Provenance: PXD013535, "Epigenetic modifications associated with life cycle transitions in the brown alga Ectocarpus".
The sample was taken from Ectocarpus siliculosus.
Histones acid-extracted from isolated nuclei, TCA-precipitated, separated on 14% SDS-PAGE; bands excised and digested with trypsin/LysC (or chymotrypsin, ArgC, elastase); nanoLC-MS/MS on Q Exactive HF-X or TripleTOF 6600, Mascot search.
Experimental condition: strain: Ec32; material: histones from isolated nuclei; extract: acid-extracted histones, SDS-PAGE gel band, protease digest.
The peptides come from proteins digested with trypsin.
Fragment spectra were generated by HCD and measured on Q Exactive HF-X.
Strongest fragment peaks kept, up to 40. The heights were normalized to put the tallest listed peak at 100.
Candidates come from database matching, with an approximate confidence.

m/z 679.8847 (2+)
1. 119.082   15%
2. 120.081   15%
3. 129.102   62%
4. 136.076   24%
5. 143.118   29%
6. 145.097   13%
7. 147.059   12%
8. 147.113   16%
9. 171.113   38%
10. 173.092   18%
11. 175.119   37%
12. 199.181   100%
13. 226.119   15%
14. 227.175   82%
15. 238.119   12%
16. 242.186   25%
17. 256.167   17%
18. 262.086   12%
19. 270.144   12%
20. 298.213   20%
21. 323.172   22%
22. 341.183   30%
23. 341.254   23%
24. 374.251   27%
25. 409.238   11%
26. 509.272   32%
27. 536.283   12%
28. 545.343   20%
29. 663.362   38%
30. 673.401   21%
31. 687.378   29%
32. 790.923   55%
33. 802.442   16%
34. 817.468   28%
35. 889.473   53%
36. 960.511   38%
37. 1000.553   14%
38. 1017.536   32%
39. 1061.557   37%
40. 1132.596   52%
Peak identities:
m/z 175.119: y1 +R
m/z 545.343: y5
m/z 673.401: y6 +Q
m/z 802.442: y7 +E
m/z 889.473: y8 +S
m/z 960.511: y9 +A
m/z 1061.557: y10 +T
m/z 1132.596: y11 +A
m/z 227.175: b2 +LL
m/z 298.213: b3 +A
m/z 199.181: a2
m/z 145.097: int. AT-28
m/z 173.092: int. AT
Putative IDs:
#1 LLATASEQGTVIR - 99%
PTMs: none
Backbone bonds with an ion: 8 of 12
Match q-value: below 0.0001
Species: Ectocarpus siliculosus
Precursor neutral mass: 1357.755 Da